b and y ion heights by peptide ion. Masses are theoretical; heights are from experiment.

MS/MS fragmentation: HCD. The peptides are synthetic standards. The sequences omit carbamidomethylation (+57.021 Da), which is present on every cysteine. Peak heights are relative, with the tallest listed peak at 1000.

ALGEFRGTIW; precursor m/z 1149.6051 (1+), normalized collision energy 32
<pre>
371.19;192 = b4,
518.26;103 = b5,
632.35;141 = y5,
674.36;479 = b6,
779.42;1000 = y6,
832.43;112 = b8,
945.52;502 = b9
</pre>

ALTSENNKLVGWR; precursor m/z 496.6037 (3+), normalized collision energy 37
<pre>
175.12;313 = y1,
185.13;322 = b2,
259.15;25 = y4 2+,
286.18;32 = b3,
361.20;74 = y2,
379.74;23 = y6 2+,
418.22;785 = y3,
436.76;37 = y7 2+,
493.78;101 = y8 2+,
517.29;1000 = y4,
535.80;32 = b10 2+,
558.30;82 = y9 2+,
601.82;269 = y10 2+,
630.37;912 = y5,
652.34;254 = y11 2+,
657.35;88 = b12 2+,
758.47;269 = y6,
858.43;11 = b8,
872.51;219 = y7,
971.52;18 = b9,
986.55;249 = y8,
1115.60;105 = y9,
1202.63;41 = y10
</pre>

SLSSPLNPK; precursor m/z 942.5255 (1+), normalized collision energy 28
<pre>
147.11;45 = y1,
201.12;59 = b2,
244.17;203 = y2,
358.21;516 = y3,
375.19;52 = b4,
472.24;57 = b5,
568.35;1000 = y5,
585.32;162 = b6,
655.38;285 = y6,
699.37;416 = b7,
742.41;239 = y7,
796.42;27 = b8,
855.49;24 = y8
</pre>

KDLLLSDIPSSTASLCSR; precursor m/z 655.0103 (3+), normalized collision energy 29
<pre>
175.12;480 = y1,
244.13;82 = b2,
357.21;136 = b3,
422.18;173 = y3,
470.30;193 = b4,
533.25;696 = y10 2+,
535.27;233 = y4,
583.38;176 = b5,
622.30;731 = y5,
693.33;620 = y6,
785.44;804 = b7,
794.38;253 = y7,
803.91;524 = y15 2+,
881.41;240 = y8,
898.52;1000 = b8,
968.45;224 = y9,
1065.50;301 = y10
</pre>

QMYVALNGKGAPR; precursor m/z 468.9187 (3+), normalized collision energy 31
<pre>
175.12;109 = y1,
260.11;52 = b2,
264.67;40 = y5 2+,
272.17;81 = y2,
293.18;88 = y6 2+,
343.21;52 = y3,
350.20;255 = y7 2+,
400.23;582 = y4,
406.74;283 = y8 2+,
423.17;21 = b3,
442.26;1000 = y9 2+,
491.79;493 = y10 2+,
528.33;84 = y5,
573.32;328 = y11 2+,
585.35;259 = y6,
638.85;36 = y12 2+,
699.39;361 = y7,
812.47;124 = y8,
883.51;191 = y9,
982.58;25 = y10
</pre>

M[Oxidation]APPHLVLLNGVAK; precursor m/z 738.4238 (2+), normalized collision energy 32
<pre>
147.11;201 = y1,
218.15;162 = y2,
219.08;70 = b2,
316.13;45 = b3,
317.22;15 = y3,
374.24;32 = y4,
381.70;7 = b7 2+,
494.79;8 = b9 2+,
532.33;193 = y10 2+,
550.24;32 = b5,
551.81;15 = b10 2+,
580.32;56 = b11 2+,
580.86;93 = y11 2+,
601.37;32 = y6,
629.39;1000 = y12 2+,
664.91;16 = y13 2+,
714.45;59 = y7,
762.40;28 = b7,
813.52;102 = y8,
875.48;34 = b8,
926.60;84 = y9,
988.56;36 = b9,
1063.66;54 = y10,
1102.61;11 = b10,
1159.63;52 = b11,
1160.71;117 = y11,
1257.77;74 = y12,
1329.73;15 = b13
</pre>

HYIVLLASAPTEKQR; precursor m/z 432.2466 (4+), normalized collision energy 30
<pre>
175.12;126 = y1,
216.14;17 = y3 2+,
277.16;67 = y7 3+,
301.13;365 = b2,
303.18;29 = y2,
331.19;63 = y5 2+,
379.71;1000 = y6 2+,
414.21;473 = b3,
415.23;323 = y7 2+,
431.27;115 = y3,
438.26;65 = y12 3+,
458.75;311 = y8 2+,
494.26;518 = y9 2+,
513.28;788 = b4,
533.31;19 = b10 2+,
550.81;129 = y10 2+,
560.32;112 = y4,
626.37;466 = b5,
661.36;228 = y5,
739.45;62 = b6,
758.42;607 = y6,
829.45;77 = y7,
916.48;88 = y8,
987.52;23 = y9
</pre>

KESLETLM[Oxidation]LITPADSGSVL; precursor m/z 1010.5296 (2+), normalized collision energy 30
<pre>
132.10;30 = y1,
231.17;141 = y2,
258.14;44 = b2,
345.18;27 = b3,
458.26;52 = b4,
462.26;32 = y5,
531.28;38 = b9 2+,
577.28;58 = y6,
587.30;172 = b5,
638.35;183 = b11 2+,
688.35;125 = b6,
745.37;1000 = y8,
779.91;38 = b14 2+,
801.44;292 = b7,
823.42;55 = b15 2+,
846.42;628 = y9,
895.45;48 = b17 2+,
948.47;280 = b8,
1061.55;353 = b9,
1174.64;870 = b10,
1275.69;670 = b11,
1443.78;45 = b13
</pre>

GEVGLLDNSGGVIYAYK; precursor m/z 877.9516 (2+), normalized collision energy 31
<pre>
147.11;261 = y1,
187.07;601 = b2,
286.14;300 = b3,
310.18;550 = y2,
343.16;528 = b4,
381.21;649 = y3,
456.25;348 = b5,
544.28;1000 = y4,
569.33;64 = b6,
657.36;534 = y5,
684.36;18 = b7,
756.43;109 = y6,
813.45;153 = y7,
870.47;467 = y8,
957.50;413 = y9,
1071.55;494 = y10,
1098.54;19 = b12,
1186.57;929 = y11,
1299.66;746 = y12,
1412.74;84 = y13,
1469.76;215 = y14
</pre>